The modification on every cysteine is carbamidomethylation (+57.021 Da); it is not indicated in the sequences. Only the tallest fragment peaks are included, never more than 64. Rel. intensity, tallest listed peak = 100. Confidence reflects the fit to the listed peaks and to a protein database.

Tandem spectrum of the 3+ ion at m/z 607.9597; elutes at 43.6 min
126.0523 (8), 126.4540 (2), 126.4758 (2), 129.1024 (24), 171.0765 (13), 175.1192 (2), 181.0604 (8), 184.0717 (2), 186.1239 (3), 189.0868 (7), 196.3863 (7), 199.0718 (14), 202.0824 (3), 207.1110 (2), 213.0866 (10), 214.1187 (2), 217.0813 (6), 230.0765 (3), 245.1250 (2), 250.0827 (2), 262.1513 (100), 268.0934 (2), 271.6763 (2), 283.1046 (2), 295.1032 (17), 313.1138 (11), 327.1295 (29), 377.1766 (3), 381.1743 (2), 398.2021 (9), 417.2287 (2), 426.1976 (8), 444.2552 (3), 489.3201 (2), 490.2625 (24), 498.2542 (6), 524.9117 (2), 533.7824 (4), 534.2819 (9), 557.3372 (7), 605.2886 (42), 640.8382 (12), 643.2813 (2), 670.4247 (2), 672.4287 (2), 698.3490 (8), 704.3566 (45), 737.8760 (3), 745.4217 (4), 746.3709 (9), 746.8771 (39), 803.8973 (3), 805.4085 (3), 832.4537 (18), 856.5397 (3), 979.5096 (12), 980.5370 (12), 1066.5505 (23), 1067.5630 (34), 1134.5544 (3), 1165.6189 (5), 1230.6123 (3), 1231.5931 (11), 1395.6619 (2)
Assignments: 175.1192 [y1], 184.0717 [int SN-H2O], 186.1239 [int NV-CO], 189.0868 [a2], 199.0718 [b2-H2O], 202.0824 [int SN], 213.0866 [int PD], 214.1187 [int NV], 217.0813 [b2], 230.0765 [int DN], 245.1250 [y2-NH3], 262.1513 [y2], 313.1138 [b3-H2O], 327.1295 [int NPD], 377.1766 [y3], 426.1976 [int PDNV], 490.2625 [y4], 533.7824 [y9++], 605.2886 [y5], 704.3566 [y6], 746.3709 [y13++], 832.4537 [y7], 979.5096 [y8], 1066.5505 [y9], 1165.6189 [y10]
Best match: ESNPDNVSFKVDLDSR
ID confidence: very high
Modified residues: none
Calculated mass: 1820.8541 Da
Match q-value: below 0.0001
Measured neutral mass: 1820.857 Da
Order taken from the database: E1-S2, P4-N6

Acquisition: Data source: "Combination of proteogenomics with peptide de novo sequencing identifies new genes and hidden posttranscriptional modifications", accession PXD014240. Species of origin: Sordaria macrospora. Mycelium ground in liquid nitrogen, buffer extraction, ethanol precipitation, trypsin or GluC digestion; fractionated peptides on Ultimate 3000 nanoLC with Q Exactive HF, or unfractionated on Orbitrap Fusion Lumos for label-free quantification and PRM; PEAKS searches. The sample: strain: R19027 (wild type); genotype: wild type; genome: PRJNA391581; material: mycelium; time: 7 days; medium: BMM liquid medium; method: trypsin digestion, pH 8. The peptides come from proteins digested with trypsin.